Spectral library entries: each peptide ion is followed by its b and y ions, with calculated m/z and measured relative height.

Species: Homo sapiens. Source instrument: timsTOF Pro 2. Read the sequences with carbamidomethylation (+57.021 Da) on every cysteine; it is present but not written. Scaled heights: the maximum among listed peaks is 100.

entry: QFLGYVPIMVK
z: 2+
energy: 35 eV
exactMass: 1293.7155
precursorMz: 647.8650
mz: [246.181, 276.134, 377.222, 389.218, 446.240, 490.306, 587.359, 609.303, 686.427, 708.372, 805.424, 849.490, 906.512, 918.508, 1019.596, 1166.664]
height: [17, 23, 23, 26, 17, 21, 100, 20, 41, 13, 12, 28, 27, 8, 27, 4]
annotation: ["y2", "b2", "y3", "b3", "b4", "y4", "y5", "b5", "y6", "b6", "b7", "y7", "y8", "b8", "y9", "y10"]

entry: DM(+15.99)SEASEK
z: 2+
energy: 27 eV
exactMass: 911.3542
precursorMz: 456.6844
mz: [363.187, 434.225, 479.144, 563.267, 650.299]
height: [54, 39, 46, 11, 100]
annotation: ["y3", "y4", "b4", "y5", "y6"]

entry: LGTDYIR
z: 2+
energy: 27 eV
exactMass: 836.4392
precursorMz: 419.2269
mz: [288.203, 387.187, 451.266, 566.293, 663.335, 667.341, 724.362]
height: [32, 12, 31, 59, 21, 30, 100]
annotation: ["y2", "b4", "y3", "y4", "b6", "y5", "y6"]

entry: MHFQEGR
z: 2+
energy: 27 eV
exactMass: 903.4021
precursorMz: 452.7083
mz: [232.140, 269.107, 361.183, 489.242, 636.310]
height: [100, 71, 67, 62, 71]
annotation: ["y2", "b2", "y3", "y4", "y5"]

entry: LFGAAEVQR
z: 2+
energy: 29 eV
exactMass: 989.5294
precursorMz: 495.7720
mz: [261.160, 318.181, 389.218, 531.289, 602.326, 673.363, 730.384, 816.425, 877.453]
height: [21, 6, 30, 15, 30, 7, 100, 14, 7]
annotation: ["b2", "b3", "b4", "y4", "y5", "y6", "y7", "b8", "y8"]